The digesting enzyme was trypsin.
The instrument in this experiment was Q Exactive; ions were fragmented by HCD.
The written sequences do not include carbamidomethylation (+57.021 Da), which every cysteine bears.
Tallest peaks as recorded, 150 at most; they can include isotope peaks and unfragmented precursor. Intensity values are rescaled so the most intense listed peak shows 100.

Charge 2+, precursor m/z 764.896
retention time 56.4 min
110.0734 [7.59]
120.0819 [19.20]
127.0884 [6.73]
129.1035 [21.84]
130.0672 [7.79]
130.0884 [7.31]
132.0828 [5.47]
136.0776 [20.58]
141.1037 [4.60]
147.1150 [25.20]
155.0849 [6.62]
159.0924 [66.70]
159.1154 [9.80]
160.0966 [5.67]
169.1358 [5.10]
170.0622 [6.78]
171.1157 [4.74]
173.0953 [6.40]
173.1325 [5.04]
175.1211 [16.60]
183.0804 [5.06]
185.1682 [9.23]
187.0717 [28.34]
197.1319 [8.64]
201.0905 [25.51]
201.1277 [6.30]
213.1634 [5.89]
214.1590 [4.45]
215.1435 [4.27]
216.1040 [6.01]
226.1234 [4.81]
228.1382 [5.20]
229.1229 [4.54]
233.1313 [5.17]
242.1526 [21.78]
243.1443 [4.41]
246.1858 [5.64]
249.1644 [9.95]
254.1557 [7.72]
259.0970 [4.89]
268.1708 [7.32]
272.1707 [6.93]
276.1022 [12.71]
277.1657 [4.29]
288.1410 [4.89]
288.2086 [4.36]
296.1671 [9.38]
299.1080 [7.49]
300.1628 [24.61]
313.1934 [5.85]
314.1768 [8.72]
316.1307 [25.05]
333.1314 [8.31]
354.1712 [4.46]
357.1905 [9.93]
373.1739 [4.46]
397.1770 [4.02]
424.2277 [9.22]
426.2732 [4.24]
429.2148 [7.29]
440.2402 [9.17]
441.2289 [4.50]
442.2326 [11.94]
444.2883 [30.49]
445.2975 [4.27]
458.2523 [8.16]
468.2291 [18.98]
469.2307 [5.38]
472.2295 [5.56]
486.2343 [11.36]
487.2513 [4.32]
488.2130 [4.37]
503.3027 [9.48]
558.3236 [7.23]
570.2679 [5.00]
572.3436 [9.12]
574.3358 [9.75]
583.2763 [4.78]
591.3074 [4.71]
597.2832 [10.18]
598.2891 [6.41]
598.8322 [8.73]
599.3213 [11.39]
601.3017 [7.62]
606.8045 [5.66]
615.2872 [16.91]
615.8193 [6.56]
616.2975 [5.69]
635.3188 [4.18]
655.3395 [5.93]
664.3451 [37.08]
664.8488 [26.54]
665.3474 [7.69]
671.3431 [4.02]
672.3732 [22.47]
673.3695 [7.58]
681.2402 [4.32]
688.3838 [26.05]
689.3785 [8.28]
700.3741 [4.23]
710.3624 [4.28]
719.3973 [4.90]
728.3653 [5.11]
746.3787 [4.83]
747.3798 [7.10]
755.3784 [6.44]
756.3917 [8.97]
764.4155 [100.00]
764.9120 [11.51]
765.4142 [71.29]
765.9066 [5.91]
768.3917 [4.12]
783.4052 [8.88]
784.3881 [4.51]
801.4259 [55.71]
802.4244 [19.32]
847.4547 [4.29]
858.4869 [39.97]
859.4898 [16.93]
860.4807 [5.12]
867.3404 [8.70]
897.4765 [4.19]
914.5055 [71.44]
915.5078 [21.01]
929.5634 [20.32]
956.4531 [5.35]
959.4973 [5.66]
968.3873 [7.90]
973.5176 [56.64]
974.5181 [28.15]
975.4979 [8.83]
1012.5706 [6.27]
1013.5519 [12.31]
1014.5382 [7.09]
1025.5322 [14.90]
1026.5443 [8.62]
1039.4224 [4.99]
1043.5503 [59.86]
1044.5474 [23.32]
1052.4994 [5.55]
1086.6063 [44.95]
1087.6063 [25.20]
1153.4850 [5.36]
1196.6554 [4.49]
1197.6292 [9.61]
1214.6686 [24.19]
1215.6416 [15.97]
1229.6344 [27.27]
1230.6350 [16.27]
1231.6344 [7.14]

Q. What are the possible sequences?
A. EGLWEIENNPTVK 0.99

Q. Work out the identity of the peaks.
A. 147.1150 is y1 | 246.1858 is y2 | 444.2883 is y4 | 558.3236 is y5 | 672.3732 is y6 | 801.4259 is y7 | 914.5055 is y8 | 1043.5503 is y9 | 1229.6344 is y10 | 700.3741 is y12^2+ | 187.0717 is b2 | 300.1628 is b3 | 486.2343 is b4 | 615.2872 is b5 | 728.3653 is b6 | 129.1035 is y1-18 | 130.0884 is y1-17 | 426.2732 is y4-18 | 655.3395 is y6-17 | 783.4052 is y7-18 | 784.3881 is y7-17 | 897.4765 is y8-17 | 1025.5322 is y9-18 | 606.8045 is y10-17^2+ | 468.2291 is b4-18 | 597.2832 is b5-18 | 710.3624 is b6-18 | 756.3917 is parent-17^2+ | 159.0924 is Imm-W | 160.0966 is Imm-W isotope | 469.2307 is b4-18 isotope | 598.2891 is b5-18 isotope | 802.4244 is y7 isotope | 915.5078 is y8 isotope | 1026.5443 is y9-18 isotope | 1044.5474 is y9 isotope | 1230.6350 is y10 isotope | 1231.6344 is y10 2nd isotope

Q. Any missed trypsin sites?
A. No, none.

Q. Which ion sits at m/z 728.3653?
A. The ion observed at m/z 728.3653 is b6. It represents the first 6 residues (EGLWEI), charge 1+.